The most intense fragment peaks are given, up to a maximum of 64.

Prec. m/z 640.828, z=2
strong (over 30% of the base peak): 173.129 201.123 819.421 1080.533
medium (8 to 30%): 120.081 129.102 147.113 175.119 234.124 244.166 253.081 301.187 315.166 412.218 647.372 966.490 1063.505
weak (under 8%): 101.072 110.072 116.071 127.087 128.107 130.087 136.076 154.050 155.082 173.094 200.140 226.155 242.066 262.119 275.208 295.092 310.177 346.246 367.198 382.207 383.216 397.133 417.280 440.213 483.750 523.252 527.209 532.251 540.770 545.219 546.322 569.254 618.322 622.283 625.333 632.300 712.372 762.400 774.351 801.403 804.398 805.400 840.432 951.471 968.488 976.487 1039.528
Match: SINFGDTEAAKK
Match confidence: confident
Mods: none
Intensity explained: 68%
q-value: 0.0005
Peak identities: 120.081: Imm-F, 129.102: y1-18, 130.087: y1-17, 147.113: y1, 173.129: a2, 200.140: internal-AK, 201.123: b2, 234.124: internal-NF-28, 262.119: internal-NF, 275.208: y2, 315.166: b3, 346.246: y3, 417.280: y4, 483.750: y9^2+, 532.251: y10-17^2+, 540.770: y10^2+, 546.322: y5, 647.372: y6, 762.400: y7, 801.403: y8-18, 819.421: y8, 966.490: y9, 1063.505: y10-17, 1080.533: y10

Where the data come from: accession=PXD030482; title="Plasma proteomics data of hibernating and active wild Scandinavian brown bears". The sample was sourced from Ursus arctos arctos. Sample conditions: material: blood plasma (EDTA); extract: 50K MWCO filter permeate. The digestion used trypsin. Note that the data were acquired on Q Exactive HF with HCD fragmentation.